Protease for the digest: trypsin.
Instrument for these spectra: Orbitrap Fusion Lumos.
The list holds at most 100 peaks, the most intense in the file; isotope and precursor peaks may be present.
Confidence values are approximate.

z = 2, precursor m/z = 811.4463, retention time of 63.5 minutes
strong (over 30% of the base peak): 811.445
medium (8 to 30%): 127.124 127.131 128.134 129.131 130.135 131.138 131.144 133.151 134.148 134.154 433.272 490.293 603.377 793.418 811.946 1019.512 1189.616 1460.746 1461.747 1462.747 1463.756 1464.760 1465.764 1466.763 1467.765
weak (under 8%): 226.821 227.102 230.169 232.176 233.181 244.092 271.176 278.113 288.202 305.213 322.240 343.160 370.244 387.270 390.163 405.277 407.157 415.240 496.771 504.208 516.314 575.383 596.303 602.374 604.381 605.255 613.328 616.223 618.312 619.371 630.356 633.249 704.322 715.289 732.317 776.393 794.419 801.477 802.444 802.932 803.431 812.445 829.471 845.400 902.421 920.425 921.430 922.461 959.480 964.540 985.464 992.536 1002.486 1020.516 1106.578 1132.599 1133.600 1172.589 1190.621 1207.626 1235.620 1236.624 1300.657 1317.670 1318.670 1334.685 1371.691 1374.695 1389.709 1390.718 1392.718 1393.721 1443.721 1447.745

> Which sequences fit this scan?
(+304.21)-QGLPEYNEVLR
Assignment confidence: 0.99

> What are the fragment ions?
288.202	y2
387.270	y3
516.314	y4
630.356	y5
793.418	y6
922.461	y7
1019.512	y8
1132.599	y9
1189.616	y10
433.272	b1
490.293	b2
603.377	b3
829.471	b5
992.536	b6
1106.578	b7
1235.620	b8
1334.685	b9
271.176	y2-NH3
370.244	y3-NH3
613.328	y5-NH3
776.393	y6-NH3
1002.486	y8-NH3
1172.589	y10-NH3
1317.670	b9-NH3
405.277	a1
575.383	a3
801.477	a5
964.540	a6
1207.626	a8
802.444	precursor-H2O 2+
802.932	precursor-NH3 2+
811.445	precursor 2+
227.102	int PE
244.092	int NE
278.113	int YN
343.160	int NEV
390.163	int PEY
407.157	int EYN
504.208	int PEYN
633.249	int PEYNE
732.317	int PEYNEV
305.213	tag ion
127.124	tag reporter
127.131	tag reporter
128.134	tag reporter
129.131	tag reporter
130.135	tag reporter
131.138	tag reporter
131.144	tag reporter
133.151	tag reporter
134.148	tag reporter
134.154	tag reporter
604.381	b3 iso1
794.419	y6 iso1
803.431	precursor-NH3 2+ iso1
811.946	precursor 2+ iso1
812.445	precursor 2+ iso2
1020.516	y8 iso1
1133.600	y9 iso1
1190.621	y10 iso1
1236.624	b8 iso1
1318.670	b9-NH3 iso1